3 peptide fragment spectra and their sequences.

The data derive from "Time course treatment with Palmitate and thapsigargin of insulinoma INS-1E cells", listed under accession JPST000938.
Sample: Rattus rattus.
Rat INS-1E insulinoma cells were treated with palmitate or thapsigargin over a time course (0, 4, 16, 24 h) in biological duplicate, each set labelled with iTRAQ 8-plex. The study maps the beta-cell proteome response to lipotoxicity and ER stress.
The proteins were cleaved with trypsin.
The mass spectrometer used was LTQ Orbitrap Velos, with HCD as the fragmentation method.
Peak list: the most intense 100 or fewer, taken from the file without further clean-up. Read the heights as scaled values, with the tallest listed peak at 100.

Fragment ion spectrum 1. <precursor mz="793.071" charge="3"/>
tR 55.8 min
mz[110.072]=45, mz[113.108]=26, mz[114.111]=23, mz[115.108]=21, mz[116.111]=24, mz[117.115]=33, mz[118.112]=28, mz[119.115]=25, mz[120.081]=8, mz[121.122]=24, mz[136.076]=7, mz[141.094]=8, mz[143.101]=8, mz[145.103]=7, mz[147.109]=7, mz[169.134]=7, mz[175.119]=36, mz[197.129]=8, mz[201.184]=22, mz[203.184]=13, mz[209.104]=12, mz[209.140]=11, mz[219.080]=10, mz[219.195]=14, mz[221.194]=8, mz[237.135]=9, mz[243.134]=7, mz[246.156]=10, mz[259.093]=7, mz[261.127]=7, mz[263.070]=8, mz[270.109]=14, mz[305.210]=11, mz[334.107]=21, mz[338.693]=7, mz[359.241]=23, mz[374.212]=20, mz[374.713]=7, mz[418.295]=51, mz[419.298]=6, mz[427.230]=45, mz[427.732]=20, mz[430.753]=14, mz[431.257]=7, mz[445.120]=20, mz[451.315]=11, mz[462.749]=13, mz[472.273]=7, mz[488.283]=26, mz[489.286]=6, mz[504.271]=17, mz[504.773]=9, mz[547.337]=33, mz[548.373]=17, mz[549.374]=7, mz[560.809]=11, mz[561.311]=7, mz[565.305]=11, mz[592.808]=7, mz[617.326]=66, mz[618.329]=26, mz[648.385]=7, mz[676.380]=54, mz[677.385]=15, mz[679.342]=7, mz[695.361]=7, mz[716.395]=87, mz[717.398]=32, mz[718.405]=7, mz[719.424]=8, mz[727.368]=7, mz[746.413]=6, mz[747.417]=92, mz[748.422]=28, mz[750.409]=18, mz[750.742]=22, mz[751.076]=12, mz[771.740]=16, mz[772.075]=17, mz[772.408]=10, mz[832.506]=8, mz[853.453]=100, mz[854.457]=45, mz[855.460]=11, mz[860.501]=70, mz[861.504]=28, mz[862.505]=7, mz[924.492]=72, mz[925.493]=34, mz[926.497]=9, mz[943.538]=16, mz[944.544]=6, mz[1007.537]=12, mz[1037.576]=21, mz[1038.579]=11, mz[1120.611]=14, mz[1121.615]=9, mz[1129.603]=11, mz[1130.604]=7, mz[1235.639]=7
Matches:
1) [iTRAQ8plex]-LEEALM[Oxidation]ADM[Oxidation]LAHVEELAR (prob. 99%)
Explained peaks: 110.072 (immonium H), 113.108 (reporter), 114.111 (reporter), 115.108 (reporter), 116.111 (reporter), 117.115 (reporter), 118.112 (reporter), 119.115 (reporter), 121.122 (reporter), 175.119 (y1), 209.104 (internal AH), 209.140 (internal HV-CO), 219.080 (internal M[Oxidation]A), 237.135 (internal HV), 243.134 (internal EL), 246.156 (y2), 259.093 (internal EE), 261.127 (internal LM[Oxidation]), 263.070 (internal DM[Oxidation]), 305.210 (cleaved tag), 334.107 (internal M[Oxidation]AD), 359.241 (y3), 418.295 (b1), 419.298 (b1 isotope), 427.230 (y7²⁺), 427.732 (y7²⁺ isotope), 462.749 (y8²⁺), 488.283 (y4), 489.286 (y4 isotope), 547.337 (b2), 560.809 (y10-CH4SO²⁺), 561.311 (y10-CH4SO²⁺ isotope), 592.808 (y10²⁺), 617.326 (y5), 618.329 (y5 isotope), 648.385 (a3), 676.380 (b3), 677.385 (b3 isotope), 716.395 (y6), 717.398 (y6 isotope), 718.405 (y6 2nd isotope), 719.424 (a4), 747.417 (b4), 748.422 (b4 isotope), 771.740 (p-CH4SO³⁺), 772.075 (p-CH4SO³⁺ isotope), 772.408 (p-CH4SO³⁺ 2nd isotope), 832.506 (a5), 853.453 (y7), 854.457 (y7 isotope), 855.460 (y7 2nd isotope), 860.501 (b5), 861.504 (b5 isotope), 862.505 (b5 2nd isotope), 924.492 (y8), 925.493 (y8 isotope), 926.497 (y8 2nd isotope), 943.538 (b6-CH4SO), 944.544 (b6-CH4SO isotope), 1007.537 (b6), 1037.576 (y9), 1038.579 (y9 isotope), 1120.611 (y10-CH4SO), 1121.615 (y10-CH4SO isotope), 1129.603 (b8-CH4SO), 1130.604 (b8-CH4SO isotope), 1235.639 (y11-CH4SO)

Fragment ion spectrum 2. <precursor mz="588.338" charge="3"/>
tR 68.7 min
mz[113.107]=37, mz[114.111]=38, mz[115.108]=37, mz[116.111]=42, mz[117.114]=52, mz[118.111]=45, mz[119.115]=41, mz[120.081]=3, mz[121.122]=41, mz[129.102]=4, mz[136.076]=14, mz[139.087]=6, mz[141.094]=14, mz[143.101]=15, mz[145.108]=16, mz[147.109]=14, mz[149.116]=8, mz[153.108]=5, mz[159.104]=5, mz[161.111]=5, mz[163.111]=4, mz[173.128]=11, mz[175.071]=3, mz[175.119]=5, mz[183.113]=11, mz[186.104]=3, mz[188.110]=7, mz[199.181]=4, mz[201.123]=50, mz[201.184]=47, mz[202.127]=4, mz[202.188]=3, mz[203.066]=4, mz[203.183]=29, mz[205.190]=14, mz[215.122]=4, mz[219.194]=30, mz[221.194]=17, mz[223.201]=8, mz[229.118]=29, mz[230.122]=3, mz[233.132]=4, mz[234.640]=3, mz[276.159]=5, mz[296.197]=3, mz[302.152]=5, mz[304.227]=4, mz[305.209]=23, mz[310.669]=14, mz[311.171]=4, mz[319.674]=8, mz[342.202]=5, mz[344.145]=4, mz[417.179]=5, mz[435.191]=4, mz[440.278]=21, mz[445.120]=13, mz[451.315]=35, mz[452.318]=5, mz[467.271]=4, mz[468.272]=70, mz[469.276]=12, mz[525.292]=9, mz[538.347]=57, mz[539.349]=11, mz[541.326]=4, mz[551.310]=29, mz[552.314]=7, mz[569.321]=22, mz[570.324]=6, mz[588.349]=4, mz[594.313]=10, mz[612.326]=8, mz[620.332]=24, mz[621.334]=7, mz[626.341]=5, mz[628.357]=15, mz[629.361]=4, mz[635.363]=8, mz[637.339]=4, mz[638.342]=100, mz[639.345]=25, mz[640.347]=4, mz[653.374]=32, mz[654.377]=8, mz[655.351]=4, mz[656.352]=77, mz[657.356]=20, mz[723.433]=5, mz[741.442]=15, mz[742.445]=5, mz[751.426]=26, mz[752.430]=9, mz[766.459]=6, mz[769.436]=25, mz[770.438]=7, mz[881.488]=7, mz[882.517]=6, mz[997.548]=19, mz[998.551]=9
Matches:
1) [iTRAQ8plex]-YTSILDLDSK[iTRAQ8plex] (prob. 99%)
Explained peaks: 113.107 (reporter), 114.111 (reporter), 115.108 (reporter), 116.111 (reporter), 117.114 (reporter), 118.111 (reporter), 119.115 (reporter), 121.122 (reporter), 136.076 (immonium Y), 173.128 (internal SI-CO), 175.071 (internal DS-CO), 183.113 (internal SI-H2O), 201.123 (internal SI), 202.127 (internal SI isotope), 203.066 (internal DS), 229.118 (internal LD), 230.122 (internal LD isotope), 305.209 (cleaved tag), 342.202 (internal ILD), 344.145 (internal DLD), 440.278 (a1), 451.315 (y1), 452.318 (y1 isotope), 468.272 (b1), 469.276 (b1 isotope), 538.347 (y2), 539.349 (y2 isotope), 541.326 (a2), 551.310 (b2-H2O), 552.314 (b2-H2O isotope), 569.321 (b2), 570.324 (b2 isotope), 628.357 (a3), 629.361 (a3 isotope), 635.363 (y3-H2O), 638.342 (b3-H2O), 639.345 (b3-H2O isotope), 640.347 (b3-H2O 2nd isotope), 653.374 (y3), 654.377 (y3 isotope), 656.352 (b3), 657.356 (b3 isotope), 741.442 (a4), 742.445 (a4 isotope), 751.426 (b4-H2O), 752.430 (b4-H2O isotope), 766.459 (y4), 769.436 (b4), 770.438 (b4 isotope), 881.488 (y5), 882.517 (b5), 997.548 (b6), 998.551 (b6 isotope)

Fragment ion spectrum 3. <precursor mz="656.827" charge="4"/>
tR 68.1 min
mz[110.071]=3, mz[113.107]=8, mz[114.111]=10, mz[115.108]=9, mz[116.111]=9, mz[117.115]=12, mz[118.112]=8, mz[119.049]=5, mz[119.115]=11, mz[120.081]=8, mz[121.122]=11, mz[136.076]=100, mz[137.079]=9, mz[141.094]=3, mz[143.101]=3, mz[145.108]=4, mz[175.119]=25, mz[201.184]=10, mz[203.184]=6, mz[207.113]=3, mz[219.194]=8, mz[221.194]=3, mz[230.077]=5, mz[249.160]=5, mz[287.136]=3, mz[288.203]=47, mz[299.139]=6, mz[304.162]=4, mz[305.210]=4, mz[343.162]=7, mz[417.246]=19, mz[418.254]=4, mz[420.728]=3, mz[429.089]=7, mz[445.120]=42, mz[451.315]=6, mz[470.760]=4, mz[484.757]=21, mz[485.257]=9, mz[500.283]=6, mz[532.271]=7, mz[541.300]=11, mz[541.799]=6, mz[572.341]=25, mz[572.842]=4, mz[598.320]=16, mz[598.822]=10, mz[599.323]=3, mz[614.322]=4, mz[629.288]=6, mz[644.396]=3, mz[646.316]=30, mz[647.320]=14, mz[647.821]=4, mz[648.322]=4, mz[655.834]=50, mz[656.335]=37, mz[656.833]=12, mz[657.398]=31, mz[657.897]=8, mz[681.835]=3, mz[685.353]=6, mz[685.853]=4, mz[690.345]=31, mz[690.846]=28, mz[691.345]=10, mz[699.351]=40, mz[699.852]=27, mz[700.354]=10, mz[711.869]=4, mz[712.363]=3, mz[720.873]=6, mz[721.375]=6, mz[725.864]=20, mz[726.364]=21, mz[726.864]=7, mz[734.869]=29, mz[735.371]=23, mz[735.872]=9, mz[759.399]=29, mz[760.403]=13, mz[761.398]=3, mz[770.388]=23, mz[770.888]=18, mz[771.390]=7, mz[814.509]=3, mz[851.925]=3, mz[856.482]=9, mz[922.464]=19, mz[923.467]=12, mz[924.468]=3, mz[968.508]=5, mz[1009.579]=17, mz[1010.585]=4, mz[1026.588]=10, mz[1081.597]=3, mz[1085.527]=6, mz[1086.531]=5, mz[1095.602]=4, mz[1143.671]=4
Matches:
1) [iTRAQ8plex]-SREYQLNDSAAYYLNDLER (prob. 99%)
Explained peaks: 113.107 (reporter), 114.111 (reporter), 115.108 (reporter), 116.111 (reporter), 117.115 (reporter), 118.112 (reporter), 119.115 (reporter), 121.122 (reporter), 136.076 (immonium Y), 137.079 (immonium Y isotope), 175.119 (y1), 230.077 (internal ND), 287.136 (y2-NH3), 304.162 (y2), 305.210 (cleaved tag), 343.162 (internal LND), 417.246 (y3), 418.254 (y3 isotope), 420.728 (b4²⁺), 484.757 (b5²⁺), 485.257 (b5²⁺ isotope), 532.271 (y4), 541.300 (b6²⁺), 541.799 (b6²⁺ isotope), 598.320 (b7²⁺), 598.822 (b7²⁺ isotope), 599.323 (b7²⁺ 2nd isotope), 629.288 (y5-NH3), 646.316 (y5), 647.320 (y5 isotope), 648.322 (y5 2nd isotope), 656.833 (p⁴⁺), 690.345 (b9-H2O²⁺), 690.846 (b9-H2O²⁺ isotope), 691.345 (b9-H2O²⁺ 2nd isotope), 699.351 (b9²⁺), 699.852 (b9²⁺ isotope), 700.354 (b9²⁺ 2nd isotope), 725.864 (b10-H2O²⁺), 726.364 (b10-NH3²⁺), 726.864 (b10-NH3²⁺ isotope), 734.869 (b10²⁺), 735.371 (b10²⁺ isotope), 735.872 (b10²⁺ 2nd isotope), 759.399 (y6), 760.403 (y6 isotope), 761.398 (y6 2nd isotope), 770.388 (b11²⁺), 770.888 (b11²⁺ isotope), 771.390 (b11²⁺ 2nd isotope), 851.925 (b12²⁺), 922.464 (y7), 923.467 (y7 isotope), 924.468 (y7 2nd isotope), 968.508 (b5), 1081.597 (b6), 1085.527 (y8), 1086.531 (y8 isotope)